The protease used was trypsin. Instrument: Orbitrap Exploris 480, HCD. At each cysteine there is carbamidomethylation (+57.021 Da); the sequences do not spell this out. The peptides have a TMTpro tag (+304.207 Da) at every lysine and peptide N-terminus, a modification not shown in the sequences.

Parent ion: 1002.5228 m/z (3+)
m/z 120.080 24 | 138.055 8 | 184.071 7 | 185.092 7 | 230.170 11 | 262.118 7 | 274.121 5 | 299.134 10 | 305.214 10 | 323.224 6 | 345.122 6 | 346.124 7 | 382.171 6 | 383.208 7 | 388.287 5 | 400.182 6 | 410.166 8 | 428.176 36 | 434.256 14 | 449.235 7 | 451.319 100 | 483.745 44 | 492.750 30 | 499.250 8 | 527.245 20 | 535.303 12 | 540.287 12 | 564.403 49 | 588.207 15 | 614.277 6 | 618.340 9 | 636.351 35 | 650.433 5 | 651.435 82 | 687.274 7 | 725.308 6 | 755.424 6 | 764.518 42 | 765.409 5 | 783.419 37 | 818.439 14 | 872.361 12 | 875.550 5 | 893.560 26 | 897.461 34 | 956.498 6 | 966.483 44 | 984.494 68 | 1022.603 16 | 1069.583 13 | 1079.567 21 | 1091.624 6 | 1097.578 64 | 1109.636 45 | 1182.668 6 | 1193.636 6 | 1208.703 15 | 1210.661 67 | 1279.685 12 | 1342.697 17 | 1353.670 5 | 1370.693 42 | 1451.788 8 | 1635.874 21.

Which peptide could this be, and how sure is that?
{"ETTFNSLLCPSGGEVSEELSLK": "very strong, 99%"}

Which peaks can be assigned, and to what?
451.319 y1, 651.435 y3, 984.494 b6, 1210.661 b8, 1097.578 b7, 564.403 y2, 1109.636 y7, 966.483 b6-H2O, 1370.693 b9, 764.518 y4, 783.419 b4, 428.176 internal-PSGGE, 636.351 b3, 897.461 b5, 893.560 y5, 120.080 imm(F), 1079.567 b7-H2O, 1635.874 y13, 527.245 internal-PSGGEV, 1342.697 a9, 1022.603 y6, 1208.703 y8, 434.256 b1, 818.439 y13^2, 1069.583 a7, 535.303 b2, 305.214 cleaved tag, 299.134 internal-PSGG, 618.340 b3-H2O, 1451.788 y11, 346.124 internal-SEE, 262.118 internal-FN, 185.092 internal-PS, 1091.624 y7-H2O, 956.498 a6, 1182.668 a8, 755.424 a4, 1193.636 b8-NH3, 345.122 internal-CPS, 1353.670 b9-NH3, 765.409 b4-H2O, 274.121 internal-LC, 875.550 y5-H2O

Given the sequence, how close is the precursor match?
Theoretical m/z 1002.5259; mass error -3.1 ppm.

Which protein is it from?
Alpha-2-macroglobulin (A2M, P01023), residues 913 to 934.

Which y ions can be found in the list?
y1, y2, y3, y4, y5, y6, y7, y8, y11 and y13.

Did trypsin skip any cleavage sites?
No missed cleavages.